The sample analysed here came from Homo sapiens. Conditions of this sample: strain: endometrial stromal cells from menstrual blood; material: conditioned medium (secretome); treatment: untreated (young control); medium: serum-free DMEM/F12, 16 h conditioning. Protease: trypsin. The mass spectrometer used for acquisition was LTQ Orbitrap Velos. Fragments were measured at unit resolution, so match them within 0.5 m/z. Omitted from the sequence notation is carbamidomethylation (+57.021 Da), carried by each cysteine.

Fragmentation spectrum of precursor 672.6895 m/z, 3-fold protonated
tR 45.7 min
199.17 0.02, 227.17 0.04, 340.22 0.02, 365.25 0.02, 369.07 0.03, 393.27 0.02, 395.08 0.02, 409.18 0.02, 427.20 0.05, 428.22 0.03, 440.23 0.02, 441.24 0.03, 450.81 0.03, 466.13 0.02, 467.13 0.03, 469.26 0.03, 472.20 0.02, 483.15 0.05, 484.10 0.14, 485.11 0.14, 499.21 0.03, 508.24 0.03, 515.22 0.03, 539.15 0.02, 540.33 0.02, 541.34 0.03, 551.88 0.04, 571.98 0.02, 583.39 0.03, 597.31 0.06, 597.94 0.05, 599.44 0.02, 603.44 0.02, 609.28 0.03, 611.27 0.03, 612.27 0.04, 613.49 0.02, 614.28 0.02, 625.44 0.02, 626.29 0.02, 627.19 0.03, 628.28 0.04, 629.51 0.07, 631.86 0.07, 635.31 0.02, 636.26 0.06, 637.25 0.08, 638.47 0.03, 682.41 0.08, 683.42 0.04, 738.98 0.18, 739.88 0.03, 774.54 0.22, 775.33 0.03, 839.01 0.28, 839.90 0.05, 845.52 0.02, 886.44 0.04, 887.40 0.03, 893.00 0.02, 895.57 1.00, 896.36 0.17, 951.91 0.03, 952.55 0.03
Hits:
  ILLEALTCSDDRNLLNR: firm, 99%
Molecular formula: C84H146N26O29S | Monoisotopic mass: 2015.0470 Da | Precursor error: -0.2 ppm | Intensity explained: 45% | From protein: Thyrotropin-releasing hormone-degrading ectoenzyme (TRHDE, Q9UKU6) | Precursor neutral mass: 2015.047 Da
Assignments:
199.17 0.02 "a2", 227.17 0.04 "b2", 340.22 0.02 "b3", 365.25 0.02 "?", 369.07 0.03 "?", 393.27 0.02 "?", 395.08 0.02 "?", 409.18 0.02 "?", 427.20 0.05 "?", 428.22 0.03 "?", 440.23 0.02 "?", 441.24 0.03 "?", 450.81 0.03 "?", 466.13 0.02 "?", 467.13 0.03 "?", 469.26 0.03 "b4", 472.20 0.02 "?", 483.15 0.05 "?", 484.10 0.14 "?", 485.11 0.14 "?", 499.21 0.03 "?", 508.24 0.03 "?", 515.22 0.03 "?", 539.15 0.02 "?", 540.33 0.02 "b5", 541.34 0.03 "?", 551.88 0.04 "?", 571.98 0.02 "?", 583.39 0.03 "?", 597.31 0.06 "?", 597.94 0.05 "?", 599.44 0.02 "?", 603.44 0.02 "?", 609.28 0.03 "?", 611.27 0.03 "?", 612.27 0.04 "?", 613.49 0.02 "?", 614.28 0.02 "?", 625.44 0.02 "?", 626.29 0.02 "?", 627.19 0.03 "?", 628.28 0.04 "?", 629.51 0.07 "?", 631.86 0.07 "?", 635.31 0.02 "?", 636.26 0.06 "?", 637.25 0.08 "?", 638.47 0.03 "?", 682.41 0.08 "?", 683.42 0.04 "?", 738.98 0.18 "y12 2+", 739.88 0.03 "?", 774.54 0.22 "y13 2+", 775.33 0.03 "?", 839.01 0.28 "y14 2+", 839.90 0.05 "?", 845.52 0.02 "?", 886.44 0.04 "?", 887.40 0.03 "?", 893.00 0.02 "?", 895.57 1.00 "y15 2+", 896.36 0.17 "?", 951.91 0.03 "?", 952.55 0.03 "?"